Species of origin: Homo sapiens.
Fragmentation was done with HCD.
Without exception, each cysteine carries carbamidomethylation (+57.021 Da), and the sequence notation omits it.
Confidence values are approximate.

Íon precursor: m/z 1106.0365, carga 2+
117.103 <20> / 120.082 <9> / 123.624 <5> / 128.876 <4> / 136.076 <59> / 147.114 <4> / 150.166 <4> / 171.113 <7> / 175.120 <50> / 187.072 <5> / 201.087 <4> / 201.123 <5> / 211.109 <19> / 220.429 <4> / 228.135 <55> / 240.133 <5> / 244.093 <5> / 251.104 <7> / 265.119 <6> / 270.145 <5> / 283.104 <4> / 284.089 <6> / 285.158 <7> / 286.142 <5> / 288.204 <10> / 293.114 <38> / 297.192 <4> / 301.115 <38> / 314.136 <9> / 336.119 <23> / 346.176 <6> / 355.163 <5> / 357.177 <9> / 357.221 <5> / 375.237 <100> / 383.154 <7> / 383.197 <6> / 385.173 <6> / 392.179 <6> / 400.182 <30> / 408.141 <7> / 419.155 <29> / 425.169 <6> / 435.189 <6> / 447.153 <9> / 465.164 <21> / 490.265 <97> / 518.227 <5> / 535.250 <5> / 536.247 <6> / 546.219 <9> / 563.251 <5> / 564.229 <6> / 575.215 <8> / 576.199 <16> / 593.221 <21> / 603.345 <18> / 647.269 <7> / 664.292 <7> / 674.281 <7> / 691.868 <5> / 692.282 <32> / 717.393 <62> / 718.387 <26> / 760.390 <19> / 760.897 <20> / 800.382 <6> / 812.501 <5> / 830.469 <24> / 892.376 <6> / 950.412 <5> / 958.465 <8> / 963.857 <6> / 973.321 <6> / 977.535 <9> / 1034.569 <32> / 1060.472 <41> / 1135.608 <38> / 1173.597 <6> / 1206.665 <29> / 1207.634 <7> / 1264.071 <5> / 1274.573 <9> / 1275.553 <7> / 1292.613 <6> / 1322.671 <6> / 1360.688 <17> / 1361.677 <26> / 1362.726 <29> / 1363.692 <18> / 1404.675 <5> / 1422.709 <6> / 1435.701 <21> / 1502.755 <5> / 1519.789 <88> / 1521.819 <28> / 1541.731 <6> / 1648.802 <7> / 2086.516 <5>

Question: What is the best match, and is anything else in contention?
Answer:
  VQGDYEPTDATGFININ(+0.98)SLR [very high, 99%]

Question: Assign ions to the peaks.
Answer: y_1 = 175.120 | y_2 = 288.204 | y_3 = 375.237 | y_4 = 490.265 | y_5 = 603.345 | y_6 = 717.393 | y_7 = 830.469 | y_8 = 977.535 | y_9 = 1034.569 | y_10 = 1135.608 | y_11 = 1206.665 | y_13 = 1422.709 | y_14 = 1519.789 | y_14^2 = 760.390 | y_15 = 1648.802 | b_2 = 228.135 | b_3 = 285.158 | b_4 = 400.182 | b_5 = 563.251 | b_6 = 692.282 | y_3-H2O = 357.221 | y_14-NH3 = 1502.755 | b_2-NH3 = 211.109 | b_4-NH3 = 383.154 | b_5-NH3 = 546.219 | b_6-H2O = 674.281 | a_5 = 535.250 | a_6 = 664.292 | internal-DA = 187.072 | internal-SL = 201.123 | internal-YE-CO = 265.119 | internal-YE = 293.114 | internal-QGD = 301.115 | internal-PTD = 314.136 | internal-GDY = 336.119 | internal-PTDA = 385.173 | internal-DYE = 408.141 | internal-GDYE = 465.164 | immonium F = 120.082 | immonium Y = 136.076 | y_14^2+i = 760.897

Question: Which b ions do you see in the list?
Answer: b2, b3, b4, b5 and b6.